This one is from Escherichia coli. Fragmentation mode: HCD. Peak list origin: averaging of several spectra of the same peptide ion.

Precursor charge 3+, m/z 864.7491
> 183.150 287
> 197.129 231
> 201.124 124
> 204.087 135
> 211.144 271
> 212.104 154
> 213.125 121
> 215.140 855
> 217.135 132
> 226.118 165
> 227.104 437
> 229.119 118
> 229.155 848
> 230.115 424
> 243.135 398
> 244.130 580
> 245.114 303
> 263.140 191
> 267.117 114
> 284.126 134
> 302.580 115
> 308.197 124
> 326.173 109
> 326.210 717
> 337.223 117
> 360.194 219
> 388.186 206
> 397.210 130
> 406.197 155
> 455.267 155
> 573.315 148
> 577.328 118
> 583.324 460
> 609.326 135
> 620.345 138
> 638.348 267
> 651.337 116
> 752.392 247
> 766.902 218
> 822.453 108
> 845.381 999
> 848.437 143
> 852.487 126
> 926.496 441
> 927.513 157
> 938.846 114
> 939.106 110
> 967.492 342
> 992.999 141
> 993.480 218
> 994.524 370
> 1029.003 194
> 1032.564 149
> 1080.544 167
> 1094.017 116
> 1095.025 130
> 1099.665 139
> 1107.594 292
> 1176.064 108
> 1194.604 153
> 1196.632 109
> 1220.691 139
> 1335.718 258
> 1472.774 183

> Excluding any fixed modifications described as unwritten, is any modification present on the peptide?
Negative.

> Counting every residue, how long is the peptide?
The peptide has 21 residues.

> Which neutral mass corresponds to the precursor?
The neutral mass is 2591.225 Da, from (m/z − 1.00728) × 3.

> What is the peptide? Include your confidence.
ELYMAYADYHDLIELTESLFR (confidence 99%)

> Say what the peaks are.
651.337	y5
326.173	y5++
752.392	y6
994.524	y8
1107.594	y9
1220.691	y10
1335.718	y11
1472.774	y12
992.999	y16++
1094.017	y18++
243.135	b2
406.197	b3
848.437	y7-NH3
388.186	b3-H2O
215.140	a2

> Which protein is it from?
Lysine--tRNA ligase, heat inducible (lysU, P0A8N5), residues 279 to 299.

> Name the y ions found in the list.
y5, y6, y8, y9, y10, y11, y12, y16 and y18.

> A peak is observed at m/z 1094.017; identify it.
Ion y18++ is the peak at m/z 1094.017: the last 18 residues (MAYADYHDLIELTESLFR), charge 2+.